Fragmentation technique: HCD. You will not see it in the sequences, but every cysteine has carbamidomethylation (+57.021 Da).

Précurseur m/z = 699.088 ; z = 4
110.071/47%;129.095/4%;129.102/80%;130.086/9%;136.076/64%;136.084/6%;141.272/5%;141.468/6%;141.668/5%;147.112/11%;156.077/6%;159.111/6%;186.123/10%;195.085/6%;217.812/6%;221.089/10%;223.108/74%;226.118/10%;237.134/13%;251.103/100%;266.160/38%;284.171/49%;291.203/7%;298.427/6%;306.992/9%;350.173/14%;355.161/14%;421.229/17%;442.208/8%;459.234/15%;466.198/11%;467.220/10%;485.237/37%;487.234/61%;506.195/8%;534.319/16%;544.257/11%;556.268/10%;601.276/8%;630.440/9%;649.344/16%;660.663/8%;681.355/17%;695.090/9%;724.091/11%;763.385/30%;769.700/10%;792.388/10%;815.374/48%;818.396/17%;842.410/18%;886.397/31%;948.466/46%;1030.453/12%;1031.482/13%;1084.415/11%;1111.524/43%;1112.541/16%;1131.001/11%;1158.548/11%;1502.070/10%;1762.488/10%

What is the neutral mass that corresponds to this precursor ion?
Result 2792.323 Da; calc: (m/z − 1.00728) × 4.

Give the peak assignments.
147.112: y1
284.171: y2
421.229: y3
534.319: y4
649.344: y5
763.385: y6
948.466: y8
1111.524: y9
556.268: y9^2
818.396: y14^2
769.700: y22^3
251.103: b2
350.173: b3
487.234: b4
544.257: b5
601.276: b6
815.374: b8
886.397: b9
1030.453: b11
1158.548: b12
792.388: b16^2
129.102: y1-18
130.086: y1-17
266.160: y2-18
223.108: a2
459.234: a4
186.123: int. GK
226.118: int. PQ
237.134: int. VH
355.161: int. PQE
110.071: immonium H
136.076: immonium Y

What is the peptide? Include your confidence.
SYVHGGVDASGKPQEAVYGQNDIHHK (firm, 99%)

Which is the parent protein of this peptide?
Ras GTPase-activating protein-binding protein 2 (G3BP2, Q9UN86), residues 39 to 64.

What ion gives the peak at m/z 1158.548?
Ion: b12. m/z: 1158.548. Corresponds to the first 12 residues (SYVHGGVDASGK), charge 1+.

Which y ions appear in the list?
y1, y2, y3, y4, y5, y6, y8, y9, y14 and y22.